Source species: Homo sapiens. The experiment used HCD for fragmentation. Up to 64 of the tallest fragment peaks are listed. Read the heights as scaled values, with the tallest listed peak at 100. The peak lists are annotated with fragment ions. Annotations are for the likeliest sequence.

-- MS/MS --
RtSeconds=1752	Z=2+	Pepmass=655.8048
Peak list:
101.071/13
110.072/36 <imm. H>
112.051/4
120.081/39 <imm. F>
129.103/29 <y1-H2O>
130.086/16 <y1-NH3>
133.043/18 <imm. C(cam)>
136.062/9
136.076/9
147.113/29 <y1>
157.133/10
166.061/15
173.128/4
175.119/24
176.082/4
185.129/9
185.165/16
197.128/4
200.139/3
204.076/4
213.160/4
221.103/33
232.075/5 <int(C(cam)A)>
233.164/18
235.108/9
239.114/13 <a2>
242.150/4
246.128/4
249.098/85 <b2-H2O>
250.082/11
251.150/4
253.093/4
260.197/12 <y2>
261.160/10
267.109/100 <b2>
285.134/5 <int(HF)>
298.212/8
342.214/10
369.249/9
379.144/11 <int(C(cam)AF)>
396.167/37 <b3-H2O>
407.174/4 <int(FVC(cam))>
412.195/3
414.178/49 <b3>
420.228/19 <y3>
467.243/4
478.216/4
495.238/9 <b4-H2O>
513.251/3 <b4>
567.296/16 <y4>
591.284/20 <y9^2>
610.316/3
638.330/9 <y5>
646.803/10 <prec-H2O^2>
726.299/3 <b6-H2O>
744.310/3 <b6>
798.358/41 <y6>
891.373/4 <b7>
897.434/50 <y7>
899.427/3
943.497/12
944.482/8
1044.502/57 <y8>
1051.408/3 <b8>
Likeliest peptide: EHFVC(cam)AFC(cam)LK
Chance of being right: 0.99
Elemental formula: C59H87N15O15S2
Precursor error: +0.2 ppm
Neutral mass: 1309.595 Da
Residues the ladder does not order: none